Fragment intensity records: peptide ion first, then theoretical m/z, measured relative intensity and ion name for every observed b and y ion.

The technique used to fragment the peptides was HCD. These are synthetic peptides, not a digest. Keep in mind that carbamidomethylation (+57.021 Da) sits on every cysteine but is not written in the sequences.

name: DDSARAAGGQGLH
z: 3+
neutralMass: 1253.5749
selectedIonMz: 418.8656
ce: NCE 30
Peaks
156.0768,100 y1+
227.6241,2 y4++
231.0612,30 b2+
256.1348,1 y5++
269.1608,7 y2+
273.1194,1 b5++
284.6455,1 y6++
308.6379,2 b6++
326.1823,19 y3+
401.1779,2 b9++
433.7332,5 y9++
454.2408,2 y4+
469.2518,27 y10++
511.2623,7 y5+
512.7678,83 y11++
545.2314,4 b5+
568.2838,22 y6+
570.2812,16 y12++
616.2686,6 b6+
639.3209,3 y7+
687.3057,2 b7+
710.3580,2 y8+
744.3271,2 b8+
801.3486,2 b9+

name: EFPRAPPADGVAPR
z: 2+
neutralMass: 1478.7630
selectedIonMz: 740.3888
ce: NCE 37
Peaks
175.1190,19 y1+
272.1717,19 y2+
277.1183,4 b2+
343.2088,10 y3+
440.2378,16 y9++
499.2987,100 y5+
530.2722,20 b4+
601.3093,10 b5+
602.3333,14 y12++
614.3256,7 y6+
675.8675,23 y13++
782.4155,14 y8+
879.4683,44 y9+
950.5054,21 y10+
981.4789,53 b9+
1038.5004,16 b10+
1137.5687,4 b11+
1208.6058,10 b12+

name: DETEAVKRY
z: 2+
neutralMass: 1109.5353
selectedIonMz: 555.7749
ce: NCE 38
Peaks
182.0812,5 y1+
245.0768,62 b2+
318.6950,9 y5++
338.1823,16 y2+
346.1245,14 b3+
383.2163,7 y6++
433.7402,26 y7++
465.2380,5 b8++
466.2773,34 y3+
475.1671,3 b4+
498.2614,4 y8++
546.2042,2 b5+
565.3456,40 y4+
636.3828,100 y5+
765.4254,62 y6+
866.4730,71 y7+

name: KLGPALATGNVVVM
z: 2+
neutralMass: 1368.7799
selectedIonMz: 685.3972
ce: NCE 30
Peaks
150.0583,36 y1+
242.1863,3 b2+
249.1267,97 y2+
299.2078,2 b3+
348.1952,5 y3+
405.2476,1 b9++
462.2691,32 b10++
467.2976,8 b5+
511.8033,81 b11++
561.3375,20 b12++
580.3817,19 b6+
610.8717,5 b13++
651.4188,14 b7+
752.4665,7 b8+
809.4880,6 b9+
923.5309,63 b10+
1022.5993,100 b11+
1121.6677,87 b12+
1220.7361,5 b13+

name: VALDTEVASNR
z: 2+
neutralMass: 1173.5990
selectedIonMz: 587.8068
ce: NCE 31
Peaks
171.1128,76 b2+
175.1190,10 y1+
284.1969,12 b3+
289.1619,5 y2+
376.1939,24 y3+
388.6985,6 y7++
399.2238,15 b4+
447.2310,61 y4+
500.2715,5 b5+
502.7540,5 y9++
538.2725,1 y10++
546.2994,67 y5+
629.3141,7 b6+
675.3420,47 y6+
728.3825,3 b7+
776.3897,73 y7+
891.4166,100 y8+
1004.5007,63 y9+
1075.5378,22 y10+

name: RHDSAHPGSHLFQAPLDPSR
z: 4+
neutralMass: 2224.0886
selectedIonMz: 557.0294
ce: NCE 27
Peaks
175.1190,4 y1+
342.6874,54 y6++
352.6648,17 b6++
359.2037,52 y3+
361.5007,4 b10+++
378.2060,6 y7++
399.1954,13 b11+++
409.1942,6 b3+
442.2352,4 y8++
448.2182,13 b12+++
474.2307,17 y4+
490.9044,96 b13+++
514.5834,57 b14+++
541.7474,39 b10++
546.9343,4 b15+++
567.2634,11 b5+
587.3148,13 y5+
598.2894,39 b11++
622.9713,11 b17+++
671.8236,33 b12++
684.3675,100 y6+
704.3223,19 b6+
735.8529,35 b13++
755.4046,30 y7+
761.3940,19 y14++
771.3715,44 b14++
883.4632,15 y8+
1030.5316,2 y9+

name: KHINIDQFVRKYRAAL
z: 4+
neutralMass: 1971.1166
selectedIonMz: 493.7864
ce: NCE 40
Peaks
127.0866,3 b3+++
132.1019,33 y1+
165.1009,2 b4+++
203.1390,6 y2+
247.1477,12 b4++
266.1612,21 b2+
379.2452,23 b3+
430.2773,6 y4+
439.2720,7 y7++
488.8062,20 y8++
493.2881,27 b4+
562.3404,58 y9++
593.3406,12 y5+
606.3722,4 b5+
626.3697,100 y10++
683.8831,71 y11++
721.4355,16 y6+
740.4252,15 y12++
797.4467,8 y13++

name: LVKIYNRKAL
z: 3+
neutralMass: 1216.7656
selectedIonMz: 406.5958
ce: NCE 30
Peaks
132.1019,8 y1+
203.1390,3 y2+
213.1598,11 b2+
331.2340,2 y3+
341.2547,6 b3+
382.7243,10 y6++
439.2664,21 y7++
503.3138,100 y8++
508.3242,1 b8++
543.8428,4 b9++
552.8480,40 y9++
601.3780,12 y5+
764.4413,64 y6+
877.5254,41 y7+

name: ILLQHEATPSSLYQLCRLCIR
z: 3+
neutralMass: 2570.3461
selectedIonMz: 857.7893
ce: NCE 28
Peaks
175.1190,7 y1+
227.1754,35 b2+
340.2595,10 b3+
359.2130,2 y5++
468.3181,4 b4+
589.3142,1 b11++
605.3770,8 b5+
734.4196,11 b6+
741.3894,2 y11++
805.4567,5 b7+
833.4318,41 y13++
883.9556,24 y14++
906.5043,6 b8+
919.4742,75 y15++
983.9955,88 y16++
1052.5249,100 y17++
1116.5542,27 y18++
1173.0963,14 y19++
1290.7052,2 b12+

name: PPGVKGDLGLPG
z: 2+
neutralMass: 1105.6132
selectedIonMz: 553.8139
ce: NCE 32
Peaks
173.0921,100 y2+
195.1128,2 b2+
286.1761,1 y3+
351.2027,5 b4+
382.7187,1 b8++
411.2294,2 b9++
467.7715,3 b10++
479.2976,5 b5+
651.3461,4 b7+
764.4301,3 b8+
821.4516,13 b9+
934.5356,53 b10+
1009.5677,1 y11+

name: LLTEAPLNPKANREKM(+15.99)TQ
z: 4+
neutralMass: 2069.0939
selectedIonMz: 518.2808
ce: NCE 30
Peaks
147.0764,14 y1+
227.1754,47 b2+
248.1241,4 y2+
328.2231,5 b3+
395.1595,2 y3+
406.8802,5 y10+++
444.8945,1 y11+++
482.5892,2 y12+++
497.2427,3 y8++
514.9401,75 y13+++
523.2545,1 y4+
528.3028,1 b5+
538.6191,58 y14+++
561.2902,3 y9++
581.6333,8 y15+++
609.8166,31 y10++
615.3159,24 y16+++
642.0156,2 b17+++
653.0106,2 y17+++
666.8381,18 y11++
723.3801,11 y12++
771.9065,100 y13++
807.4250,72 y14++
871.9464,15 y15++
922.4702,5 y16++
993.4782,2 y8+
1218.6260,4 y10+

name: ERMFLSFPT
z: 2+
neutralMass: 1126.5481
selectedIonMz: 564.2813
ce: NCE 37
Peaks
217.1183,100 y2+
286.1510,4 b2+
364.1867,3 y3+
417.1915,2 b3+
564.2599,6 b4+
677.3439,8 b5+
764.3760,31 b6+
911.4444,24 b7+